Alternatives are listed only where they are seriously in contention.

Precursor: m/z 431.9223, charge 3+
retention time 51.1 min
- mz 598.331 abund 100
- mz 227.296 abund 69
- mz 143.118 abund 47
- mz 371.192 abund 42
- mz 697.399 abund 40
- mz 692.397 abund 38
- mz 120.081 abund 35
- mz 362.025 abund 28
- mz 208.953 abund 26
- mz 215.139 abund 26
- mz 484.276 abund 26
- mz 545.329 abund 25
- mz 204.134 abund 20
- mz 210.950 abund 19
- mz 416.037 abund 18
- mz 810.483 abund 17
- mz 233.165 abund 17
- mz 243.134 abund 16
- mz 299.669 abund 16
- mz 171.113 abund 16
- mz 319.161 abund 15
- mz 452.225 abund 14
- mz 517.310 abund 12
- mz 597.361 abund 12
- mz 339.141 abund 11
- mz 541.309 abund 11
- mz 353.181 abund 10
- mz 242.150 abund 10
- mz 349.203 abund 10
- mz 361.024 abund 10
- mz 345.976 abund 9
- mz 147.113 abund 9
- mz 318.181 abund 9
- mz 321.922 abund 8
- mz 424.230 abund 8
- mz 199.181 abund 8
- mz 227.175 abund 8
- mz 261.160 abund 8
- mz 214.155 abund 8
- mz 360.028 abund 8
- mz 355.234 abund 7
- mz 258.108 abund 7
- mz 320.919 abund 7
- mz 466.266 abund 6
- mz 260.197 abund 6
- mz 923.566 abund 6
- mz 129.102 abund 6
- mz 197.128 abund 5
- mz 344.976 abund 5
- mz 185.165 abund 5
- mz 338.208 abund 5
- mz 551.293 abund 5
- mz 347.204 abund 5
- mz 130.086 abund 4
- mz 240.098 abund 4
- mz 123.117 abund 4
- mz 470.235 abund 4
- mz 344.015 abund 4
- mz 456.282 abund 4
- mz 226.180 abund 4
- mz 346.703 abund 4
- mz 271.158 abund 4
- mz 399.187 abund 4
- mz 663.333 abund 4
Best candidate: LEQLLVGGSHLK [very strong]
PTMs: none
Calculated monoisotopic mass: 1292.7452 Da
Error: -0.1 ppm
Backbone bonds with an ion: 8 of 11
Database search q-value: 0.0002
Species: Homo sapiens
Observed mass: 1292.745 Da
Specificity: one end was not made by the enzyme
Fragment annotation: 147.113 (y1) | 260.197 (y2) | 541.309 (y5) | 271.158 (y5 2+) | 598.331 (y6) | 299.669 (y6 2+) | 697.399 (y7) | 349.203 (y7 2+) | 923.566 (y9) | 243.134 (b2) | 371.192 (b3) | 484.276 (b4) | 597.361 (b5) | 129.102 (y1-H2O) | 130.086 (y1-NH3) | 517.310 (y10-H2O 2+) | 353.181 (b3-H2O) | 466.266 (b4-H2O) | 215.139 (a2) | 456.282 (a4) | 339.141 (internal GGSH) | 355.234 (internal QLL)

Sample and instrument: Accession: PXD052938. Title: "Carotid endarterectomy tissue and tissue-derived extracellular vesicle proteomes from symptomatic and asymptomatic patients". The sample is from Homo sapiens. The digest was prepared with trypsin. Tandem mass spectra were obtained on Orbitrap Exploris 480 by means of HCD fragmentation.